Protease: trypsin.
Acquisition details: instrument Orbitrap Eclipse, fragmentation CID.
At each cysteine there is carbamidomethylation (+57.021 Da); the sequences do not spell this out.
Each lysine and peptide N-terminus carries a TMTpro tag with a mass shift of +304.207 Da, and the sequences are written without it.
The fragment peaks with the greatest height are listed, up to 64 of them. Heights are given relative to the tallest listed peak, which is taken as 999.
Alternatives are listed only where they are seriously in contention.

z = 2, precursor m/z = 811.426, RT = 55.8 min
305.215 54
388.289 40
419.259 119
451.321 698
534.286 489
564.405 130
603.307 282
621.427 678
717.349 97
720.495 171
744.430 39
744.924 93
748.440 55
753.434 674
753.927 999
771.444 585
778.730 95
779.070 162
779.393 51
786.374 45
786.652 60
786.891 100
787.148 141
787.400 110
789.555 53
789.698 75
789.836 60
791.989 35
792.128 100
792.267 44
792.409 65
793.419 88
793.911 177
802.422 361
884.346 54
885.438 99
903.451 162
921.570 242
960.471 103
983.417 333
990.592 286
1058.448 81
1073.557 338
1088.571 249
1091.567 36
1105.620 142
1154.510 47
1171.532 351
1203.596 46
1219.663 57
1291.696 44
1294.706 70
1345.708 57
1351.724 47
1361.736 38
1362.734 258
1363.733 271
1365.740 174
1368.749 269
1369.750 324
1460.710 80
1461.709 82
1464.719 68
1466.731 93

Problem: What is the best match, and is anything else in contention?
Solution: NDS[+79.9663]NSVGIK (0.99)

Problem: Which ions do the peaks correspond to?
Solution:
451.321	y1
621.427	y3
534.286	b2
802.422	precursor-H2O^2
1171.532	b8
1073.557	b8-H3PO4
983.417	b6-H2O
990.592	y7-H3PO4
603.307	b3-H3PO4
1088.571	y7
921.570	y6
720.495	y4
903.451	b6-H3PO4
1105.620	y8-H3PO4
564.405	y2
419.259	b1
960.471	b7-H3PO4
717.349	b4-H3PO4
1058.448	b7
884.346	b5-H2O
305.215	intact tag
1154.510	b8-NH3
1203.596	y8

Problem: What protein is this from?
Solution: Nucleoside transporter 2 (PF3D7_0824400, Q8IB78), residues 322 to 330.

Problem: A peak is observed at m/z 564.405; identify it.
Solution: The ion at m/z 564.405 is y2, corresponding to the last 2 residues (IK), charge 1+.

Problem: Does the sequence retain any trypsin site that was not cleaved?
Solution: None present.

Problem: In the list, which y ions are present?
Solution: y1, y2, y3, y4, y6, y7 and y8.